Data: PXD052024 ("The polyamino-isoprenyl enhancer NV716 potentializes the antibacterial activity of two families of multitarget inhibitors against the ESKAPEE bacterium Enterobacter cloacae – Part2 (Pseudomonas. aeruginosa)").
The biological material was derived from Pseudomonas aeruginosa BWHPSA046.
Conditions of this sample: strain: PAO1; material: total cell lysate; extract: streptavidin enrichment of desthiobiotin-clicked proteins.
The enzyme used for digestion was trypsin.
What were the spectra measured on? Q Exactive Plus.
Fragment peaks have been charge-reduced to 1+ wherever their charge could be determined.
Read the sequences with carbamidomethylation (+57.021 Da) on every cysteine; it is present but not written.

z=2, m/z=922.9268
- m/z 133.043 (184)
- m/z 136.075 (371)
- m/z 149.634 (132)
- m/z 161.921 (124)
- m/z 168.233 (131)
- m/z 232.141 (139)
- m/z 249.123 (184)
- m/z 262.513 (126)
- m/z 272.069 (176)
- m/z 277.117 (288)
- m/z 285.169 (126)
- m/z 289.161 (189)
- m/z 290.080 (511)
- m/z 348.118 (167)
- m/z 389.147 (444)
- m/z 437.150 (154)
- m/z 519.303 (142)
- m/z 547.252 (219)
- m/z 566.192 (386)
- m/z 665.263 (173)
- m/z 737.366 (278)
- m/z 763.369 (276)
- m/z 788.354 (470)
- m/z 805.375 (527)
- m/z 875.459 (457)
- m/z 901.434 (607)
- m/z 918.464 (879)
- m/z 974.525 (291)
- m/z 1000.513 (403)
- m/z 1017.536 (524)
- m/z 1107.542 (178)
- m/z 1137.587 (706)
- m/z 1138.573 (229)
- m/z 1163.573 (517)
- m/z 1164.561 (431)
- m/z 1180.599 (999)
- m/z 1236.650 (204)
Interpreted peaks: 1180.599 (y10), 918.464 (y8), 901.434 (y8-NH3), 805.375 (y7), 1017.536 (y9), 1163.573 (y10-NH3), 290.080 (internal EC), 788.354 (y7-NH3), 389.147 (internal CEV), 1000.513 (y9-NH3), 566.192 (b4), 136.075 (imm(Y)), 277.117 (b2), 547.252 (y5), 289.161 (y3), 249.123 (a2), 133.043 (imm(C(cam))), 272.069 (internal EC-H2O), 665.263 (b5), 437.150 (b3), 232.141 (y2)
Peptide call: FECEVYVLSK(+43.01)EEGGR 90%
Calculated monoisotopic mass: 1843.8411 Da
Share of listed intensity explained: 68%
Backbone bonds with an ion: 10 of 14
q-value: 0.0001
Source protein: Elongation factor Tu (tufA, P09591)
Residues: 308-322
Measured neutral mass: 1843.839 Da
Order not shown by the fragments: F1-E2, S9-K10, G14-R15